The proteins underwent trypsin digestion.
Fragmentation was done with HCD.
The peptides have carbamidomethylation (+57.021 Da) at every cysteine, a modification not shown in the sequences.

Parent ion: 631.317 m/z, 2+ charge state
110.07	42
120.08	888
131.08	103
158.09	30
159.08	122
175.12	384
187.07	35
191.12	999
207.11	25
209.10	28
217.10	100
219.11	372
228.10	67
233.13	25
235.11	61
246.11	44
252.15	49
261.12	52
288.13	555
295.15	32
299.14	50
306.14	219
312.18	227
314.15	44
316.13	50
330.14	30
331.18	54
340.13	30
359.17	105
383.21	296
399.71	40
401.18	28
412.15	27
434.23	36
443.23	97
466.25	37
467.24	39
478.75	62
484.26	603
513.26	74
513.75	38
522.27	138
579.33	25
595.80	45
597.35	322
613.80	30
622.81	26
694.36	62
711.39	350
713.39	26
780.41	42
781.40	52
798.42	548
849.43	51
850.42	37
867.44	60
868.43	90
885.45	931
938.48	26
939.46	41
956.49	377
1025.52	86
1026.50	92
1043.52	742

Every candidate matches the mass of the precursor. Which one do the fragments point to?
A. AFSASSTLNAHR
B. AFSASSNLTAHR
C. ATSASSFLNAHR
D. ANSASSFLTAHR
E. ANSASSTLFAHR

Answer: B
Matches (b and y ions) = 15 for A, 17 for B, 4 for C, 6 for D and 4 for E.

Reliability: 0.99
What each peak is:
110.07  Imm-H
120.08  Imm-F
131.08  int. SA-CO
158.09  y1-NH3+
159.08  int. SA
175.12  y1+
191.12  a2+
207.11  int. FS-CO
209.10  int. AH
217.10  int. FS-H2O
219.11  b2+
228.10  int. SAS-H2O
235.11  int. FS
246.11  int. SAS
288.13  b3-H2O+
295.15  y2-NH3+
306.14  b3+
312.18  y2+
359.17  b4-H2O+
383.21  y3+
399.71  y7++
434.23  y8-H2O++
443.23  y8++
466.25  y4-H2O+
467.24  y4-NH3+
478.75  y9++
484.26  y4+
513.26  y10-H2O++
513.75  y10-NH3++
522.27  y10++
579.33  y5-H2O+
595.80  y11++
597.35  y5+
694.36  y6-NH3+
711.39  y6+
780.41  y7-H2O+
781.40  y7-NH3+
798.42  y7+
867.44  y8-H2O+
868.43  y8-NH3+
885.45  y8+
938.48  y9-H2O+
939.46  y9-NH3+
956.49  y9+
1025.52  y10-H2O+
1026.50  y10-NH3+
1043.52  y10+